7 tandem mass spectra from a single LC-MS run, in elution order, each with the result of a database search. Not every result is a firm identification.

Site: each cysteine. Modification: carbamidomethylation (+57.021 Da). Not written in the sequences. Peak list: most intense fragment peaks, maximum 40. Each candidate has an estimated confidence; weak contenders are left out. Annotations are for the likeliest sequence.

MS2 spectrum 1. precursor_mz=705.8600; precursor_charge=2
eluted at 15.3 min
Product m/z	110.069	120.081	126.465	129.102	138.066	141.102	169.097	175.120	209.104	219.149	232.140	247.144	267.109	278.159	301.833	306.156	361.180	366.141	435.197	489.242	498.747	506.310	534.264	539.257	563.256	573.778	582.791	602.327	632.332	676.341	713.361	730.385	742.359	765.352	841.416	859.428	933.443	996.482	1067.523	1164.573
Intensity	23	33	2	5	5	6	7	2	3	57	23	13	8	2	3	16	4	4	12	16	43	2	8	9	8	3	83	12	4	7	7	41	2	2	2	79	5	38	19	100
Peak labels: no ion series assigned
Call: none found

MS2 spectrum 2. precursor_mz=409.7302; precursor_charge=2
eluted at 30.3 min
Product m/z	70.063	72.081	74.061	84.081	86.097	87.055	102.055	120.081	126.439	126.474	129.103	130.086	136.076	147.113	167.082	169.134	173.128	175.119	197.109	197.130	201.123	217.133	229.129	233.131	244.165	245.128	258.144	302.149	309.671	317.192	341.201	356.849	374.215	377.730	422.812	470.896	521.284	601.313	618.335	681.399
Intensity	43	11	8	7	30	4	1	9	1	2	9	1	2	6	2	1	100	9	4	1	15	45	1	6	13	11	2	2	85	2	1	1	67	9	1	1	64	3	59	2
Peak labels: 86.097 imm L/I, 120.081 imm F, 173.128 a2, 175.119 y1, 201.123 b2, 217.133 internal PF-28, 229.129 y2-17, 245.128 internal PF, 302.149 internal PFG, 309.671 y6^2, 317.192 y3, 374.215 y4, 521.284 y5, 601.313 y6-17, 618.335 y6
Call: SLPFGAAR, 90%
Modifications: none
Molecular formula: C37H59N11O10
Bonds covered: 5 of 7
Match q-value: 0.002
From protein: Ppx/GppA phosphatase domain-containing protein (SMACR_04922, A0A8S8ZJN6)
Position in protein: 202-209

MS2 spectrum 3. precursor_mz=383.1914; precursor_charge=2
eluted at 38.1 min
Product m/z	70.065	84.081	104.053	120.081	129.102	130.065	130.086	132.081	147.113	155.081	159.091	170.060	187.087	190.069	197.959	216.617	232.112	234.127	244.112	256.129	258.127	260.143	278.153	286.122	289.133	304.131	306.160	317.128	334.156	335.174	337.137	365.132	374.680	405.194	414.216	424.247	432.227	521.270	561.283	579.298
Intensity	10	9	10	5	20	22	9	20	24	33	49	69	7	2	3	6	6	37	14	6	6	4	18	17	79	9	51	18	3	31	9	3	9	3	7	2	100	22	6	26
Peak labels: no ion series assigned
Call: no confident match

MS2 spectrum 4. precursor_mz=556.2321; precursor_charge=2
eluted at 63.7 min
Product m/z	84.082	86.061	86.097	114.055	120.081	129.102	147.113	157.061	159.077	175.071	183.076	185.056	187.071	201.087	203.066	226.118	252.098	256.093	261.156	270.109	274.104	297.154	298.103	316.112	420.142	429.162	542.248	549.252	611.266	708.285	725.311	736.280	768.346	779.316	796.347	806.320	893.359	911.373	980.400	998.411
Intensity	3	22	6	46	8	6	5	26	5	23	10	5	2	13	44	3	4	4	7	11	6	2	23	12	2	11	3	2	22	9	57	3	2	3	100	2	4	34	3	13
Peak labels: no ion series assigned
Call: unidentified

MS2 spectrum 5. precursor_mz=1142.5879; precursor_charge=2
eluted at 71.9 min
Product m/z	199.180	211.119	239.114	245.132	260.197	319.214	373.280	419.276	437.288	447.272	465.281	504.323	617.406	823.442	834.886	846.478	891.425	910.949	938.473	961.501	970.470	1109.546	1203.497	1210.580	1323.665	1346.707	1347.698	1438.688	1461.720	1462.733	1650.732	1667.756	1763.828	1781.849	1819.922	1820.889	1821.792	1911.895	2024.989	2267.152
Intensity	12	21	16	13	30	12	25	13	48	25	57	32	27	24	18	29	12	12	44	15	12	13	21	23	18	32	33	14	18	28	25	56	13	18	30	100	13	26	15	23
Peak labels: no ion series assigned
Call: no peptide assigned

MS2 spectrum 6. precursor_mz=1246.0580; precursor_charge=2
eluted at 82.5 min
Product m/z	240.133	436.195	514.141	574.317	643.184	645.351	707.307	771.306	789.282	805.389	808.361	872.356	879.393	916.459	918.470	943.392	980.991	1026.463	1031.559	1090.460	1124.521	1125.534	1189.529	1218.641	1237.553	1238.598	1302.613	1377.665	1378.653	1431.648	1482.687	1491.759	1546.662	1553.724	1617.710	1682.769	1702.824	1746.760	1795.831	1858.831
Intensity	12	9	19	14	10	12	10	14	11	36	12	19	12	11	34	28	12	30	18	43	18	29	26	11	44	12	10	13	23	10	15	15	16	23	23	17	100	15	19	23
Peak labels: no ion series assigned
Call: no confident match

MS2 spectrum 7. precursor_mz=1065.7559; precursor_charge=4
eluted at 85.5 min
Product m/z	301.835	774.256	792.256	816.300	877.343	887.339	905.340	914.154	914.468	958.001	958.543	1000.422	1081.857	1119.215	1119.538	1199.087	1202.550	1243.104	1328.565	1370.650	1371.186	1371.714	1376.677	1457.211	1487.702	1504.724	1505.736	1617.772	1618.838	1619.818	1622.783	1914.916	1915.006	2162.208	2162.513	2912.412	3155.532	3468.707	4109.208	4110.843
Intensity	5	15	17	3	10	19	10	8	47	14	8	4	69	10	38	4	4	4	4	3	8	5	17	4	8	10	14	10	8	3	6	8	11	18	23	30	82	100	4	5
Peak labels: no ion series assigned
Call: no peptide assigned

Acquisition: The analysed material came from Sordaria macrospora. Conditions of this sample: strain: R19027 (wild type); genotype: wild type; genome: PRJNA391581; material: mycelium; time: 7 days; medium: BMM liquid medium; method: trypsin digestion, pH 8. The proteins had been digested by trypsin.